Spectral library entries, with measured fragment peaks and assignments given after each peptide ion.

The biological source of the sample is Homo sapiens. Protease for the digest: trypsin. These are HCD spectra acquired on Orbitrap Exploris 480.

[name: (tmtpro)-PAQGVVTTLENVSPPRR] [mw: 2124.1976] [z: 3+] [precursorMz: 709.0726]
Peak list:
m/z 110.0710; int 19
m/z 112.0866; int 9; assignment Imm-R-NH3
m/z 120.0805; int 17
m/z 136.0754; int 9
m/z 175.1186; int 61; assignment y1
m/z 185.0916; int 10; assignment SP internal
m/z 187.1437; int 7
m/z 230.1698; int 20
m/z 233.1799; int 12
m/z 263.1659; int 13; assignment y4++
m/z 301.1844; int 10
m/z 305.2138; int 27; assignment cleaved tag
m/z 306.6815; int 9; assignment y5++
m/z 323.2245; int 84
m/z 329.6951; int 23
m/z 379.2294; int 21
m/z 413.2366; int 11; assignment y7++
m/z 428.7638; int 10
m/z 451.3192; int 29
m/z 470.2821; int 9
m/z 473.3034; int 18; assignment b2
m/z 508.2985; int 22; assignment y4-NH3
m/z 511.7993; int 10
m/z 520.8058; int 16
m/z 523.3346; int 9
m/z 523.8369; int 11
m/z 525.3254; int 14; assignment y4
m/z 595.3294; int 16; assignment y5-NH3
m/z 601.3619; int 19; assignment b3
m/z 612.3564; int 20; assignment y5
m/z 635.3483; int 8; assignment y11++
m/z 658.3832; int 61; assignment b4
m/z 671.7188; int 8
m/z 694.3979; int 14; assignment y6-NH3
m/z 699.3968; int 9
m/z 703.0671; int 12; assignment precursor-H2O+++
m/z 711.4261; int 8; assignment y6
m/z 729.4545; int 9; assignment a5
m/z 757.4514; int 61; assignment b5
m/z 762.9260; int 10; assignment y14++
m/z 808.4412; int 17; assignment y7-NH3
m/z 825.4681; int 17; assignment y7
m/z 856.5197; int 30; assignment b6
m/z 910.9998; int 14
m/z 937.4821; int 17; assignment y8-NH3
m/z 948.5223; int 13
m/z 954.5122; int 19; assignment y8
m/z 957.5677; int 10; assignment b7
m/z 974.0286; int 12
m/z 976.0389; int 18
m/z 982.5362; int 31
m/z 983.0366; int 78
m/z 985.0436; int 75
m/z 985.5452; int 100
m/z 999.0394; int 7
m/z 1040.6067; int 9; assignment b8-H2O
m/z 1058.6144; int 8; assignment b8
m/z 1067.5969; int 9; assignment y9
m/z 1151.6176; int 9; assignment y10-NH3
m/z 1168.6428; int 10; assignment y10
m/z 1252.6614; int 16; assignment y11-NH3
m/z 1269.6893; int 13; assignment y11
m/z 1351.7318; int 11; assignment y12-NH3
m/z 1368.7531; int 10; assignment y12
Match probability: 99%

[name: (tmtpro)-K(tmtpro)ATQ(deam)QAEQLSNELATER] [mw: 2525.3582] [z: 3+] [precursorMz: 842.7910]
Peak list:
m/z 110.0710; int 16
m/z 115.0862; int 11
m/z 120.0804; int 14
m/z 136.0754; int 9
m/z 138.0548; int 13
m/z 143.0810; int 10
m/z 155.0814; int 10
m/z 171.0759; int 12
m/z 175.1185; int 70; assignment y1
m/z 179.1695; int 10
m/z 230.1695; int 55
m/z 233.1797; int 10
m/z 304.1620; int 10; assignment y2
m/z 305.2137; int 36; assignment cleaved tag
m/z 323.2237; int 32
m/z 369.2608; int 26; assignment b1++
m/z 388.2872; int 19
m/z 405.2086; int 14; assignment y3
m/z 451.3188; int 19
m/z 459.2200; int 10; assignment y4-NH3
m/z 476.2460; int 25; assignment y4
m/z 519.8237; int 35; assignment b4++
m/z 569.8546; int 9
m/z 583.3514; int 11
m/z 583.3951; int 16
m/z 583.8539; int 55; assignment b5++
m/z 589.3288; int 40; assignment y5
m/z 605.3755; int 14
m/z 619.3723; int 39; assignment b6++
m/z 683.3912; int 11
m/z 683.8927; int 60; assignment b7++
m/z 692.4070; int 13
m/z 718.3715; int 18; assignment y6
m/z 747.9214; int 60; assignment b8++
m/z 804.4630; int 30; assignment b9++
m/z 832.4118; int 19; assignment y7
m/z 836.7864; int 20; assignment precursor-H2O+++
m/z 837.1168; int 37; assignment precursor-NH3+++
m/z 847.9832; int 14; assignment b10++
m/z 882.5189; int 9
m/z 919.4448; int 83; assignment y8
m/z 969.5226; int 11; assignment b12++
m/z 1032.5281; int 71; assignment y9
m/z 1111.5808; int 12
m/z 1143.5649; int 22; assignment y10-NH3
m/z 1149.1063; int 28
m/z 1160.5874; int 63; assignment y10
m/z 1162.1146; int 10
m/z 1163.6118; int 9
m/z 1172.0281; int 11
m/z 1175.1042; int 16
m/z 1176.1130; int 23
m/z 1183.1122; int 26
m/z 1183.6201; int 45
m/z 1185.1226; int 100
m/z 1289.6331; int 37; assignment y11
m/z 1360.6694; int 36; assignment y12
m/z 1471.7035; int 11; assignment y13-NH3
m/z 1488.7288; int 26; assignment y13
m/z 1617.7617; int 18; assignment y14
m/z 1718.8109; int 13; assignment y15
m/z 1789.8510; int 30; assignment y16
m/z 2214.1064; int 12
m/z 2218.1157; int 12
Match probability: 98%

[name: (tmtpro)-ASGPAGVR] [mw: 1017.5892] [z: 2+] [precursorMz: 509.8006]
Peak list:
m/z 110.0709; int 5
m/z 112.0866; int 4; assignment Imm-R-NH3
m/z 115.0862; int 4
m/z 116.0703; int 4
m/z 157.0966; int 2
m/z 158.0919; int 10; assignment y1-NH3
m/z 175.1184; int 42; assignment y1
m/z 226.1181; int 3; assignment GPA internal
m/z 230.1695; int 10
m/z 232.1762; int 4
m/z 233.1797; int 6
m/z 257.1601; int 3; assignment y2-NH3
m/z 297.1913; int 2
m/z 305.2134; int 8; assignment cleaved tag
m/z 309.1814; int 4
m/z 313.1497; int 2; assignment SGPA internal
m/z 314.1813; int 6; assignment y3-NH3
m/z 323.2241; int 11
m/z 325.1857; int 2; assignment PAGV internal
m/z 331.2077; int 3; assignment y3
m/z 344.7003; int 3
m/z 348.2551; int 3; assignment a1
m/z 352.1604; int 3
m/z 354.2127; int 2
m/z 370.1706; int 2
m/z 373.2104; int 3
m/z 376.2505; int 7; assignment b1
m/z 395.2444; int 3
m/z 439.2285; int 2
m/z 451.3185; int 7
m/z 463.2828; int 3; assignment b2
m/z 469.2386; int 2
m/z 477.8007; int 3
m/z 482.2715; int 5; assignment y5-NH3
m/z 499.2975; int 5; assignment y5
m/z 502.2917; int 2; assignment b3-H2O
m/z 520.3033; int 18; assignment b3
m/z 539.2921; int 5; assignment y6-NH3
m/z 556.3188; int 6; assignment y6
m/z 562.2955; int 2
m/z 626.3239; int 3; assignment y7-NH3
m/z 643.3507; int 8; assignment y7
m/z 660.3986; int 4; assignment a5
m/z 688.3942; int 9; assignment b5
m/z 714.3885; int 5
m/z 745.4143; int 24; assignment b6
m/z 771.4102; int 2
m/z 786.4208; int 3
m/z 789.4313; int 12
m/z 816.4901; int 3
m/z 840.4343; int 7
m/z 843.4485; int 3
m/z 844.4366; int 8
m/z 845.4471; int 9
m/z 846.4528; int 12
m/z 857.4594; int 43
m/z 858.4594; int 48
m/z 861.4694; int 68
m/z 863.4750; int 80
m/z 864.4752; int 100
m/z 886.4565; int 3
m/z 888.4583; int 3
m/z 889.4648; int 5
m/z 890.4666; int 6
Match probability: 99%

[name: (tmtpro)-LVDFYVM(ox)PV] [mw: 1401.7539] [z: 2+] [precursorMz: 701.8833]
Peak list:
m/z 119.0489; int 2
m/z 120.0805; int 23; assignment Imm-F
m/z 136.0754; int 58; assignment Imm-Y
m/z 166.0859; int 8
m/z 169.1331; int 5
m/z 181.0967; int 3
m/z 215.1384; int 100; assignment y2
m/z 217.1002; int 2; assignment M(ox)P-CO internal
m/z 225.1228; int 5
m/z 230.1696; int 3
m/z 233.1797; int 1
m/z 235.1440; int 1; assignment YV-CO internal
m/z 245.0948; int 3; assignment M(ox)P internal
m/z 247.1105; int 3; assignment VM(ox) internal
m/z 253.1178; int 3
m/z 263.1383; int 1; assignment YV internal
m/z 280.1649; int 2
m/z 298.1754; int 8; assignment y3-CH4SO
m/z 305.2137; int 5; assignment cleaved tag
m/z 344.1630; int 5; assignment y3-H2O
m/z 362.1735; int 10; assignment y3
m/z 390.3026; int 7; assignment a1
m/z 418.2975; int 20; assignment b1
m/z 451.3192; int 1
m/z 489.3711; int 1; assignment a2
m/z 517.3655; int 11; assignment b2
m/z 631.3879; int 1
m/z 632.3922; int 53; assignment b3
m/z 670.3850; int 4
m/z 751.4653; int 8; assignment a4
m/z 778.4587; int 2
m/z 779.4601; int 62; assignment b4
m/z 914.5283; int 13; assignment a5
m/z 915.5311; int 14; assignment a5 13C
m/z 942.5232; int 37; assignment b5
m/z 943.5262; int 46
m/z 1013.5967; int 2; assignment a6
m/z 1014.5992; int 3; assignment a6 13C
m/z 1041.5920; int 8; assignment b6
m/z 1042.5945; int 14
m/z 1124.6285; int 1; assignment b7-CH4SO
m/z 1125.6324; int 3
m/z 1184.6438; int 1
m/z 1189.6281; int 2
Match probability: 99%